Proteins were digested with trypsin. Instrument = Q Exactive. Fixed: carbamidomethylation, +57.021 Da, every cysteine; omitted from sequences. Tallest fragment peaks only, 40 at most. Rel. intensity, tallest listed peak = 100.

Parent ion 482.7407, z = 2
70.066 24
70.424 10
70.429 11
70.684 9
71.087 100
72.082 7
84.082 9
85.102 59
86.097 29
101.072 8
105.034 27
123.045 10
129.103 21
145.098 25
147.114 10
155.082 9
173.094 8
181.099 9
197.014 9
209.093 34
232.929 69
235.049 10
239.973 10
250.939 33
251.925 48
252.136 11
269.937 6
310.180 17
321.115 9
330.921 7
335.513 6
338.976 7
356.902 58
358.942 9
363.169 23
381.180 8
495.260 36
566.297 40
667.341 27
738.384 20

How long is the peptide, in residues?
Number of residues: 9.

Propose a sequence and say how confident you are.
EPATAGQYK 99%

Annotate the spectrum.
70.066 = Imm-P, 84.082 = Imm-K-NH3, 101.072 = Imm-Q, 129.103 = y_1-H2O, 147.114 = y_1, 209.093 = b_2-H2O, 310.180 = y_2, 381.180 = b_4-H2O, 495.260 = y_4, 566.297 = y_5, 667.341 = y_6, 738.384 = y_7

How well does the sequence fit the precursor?
The expected m/z is 482.7404, making the error +0.7 ppm.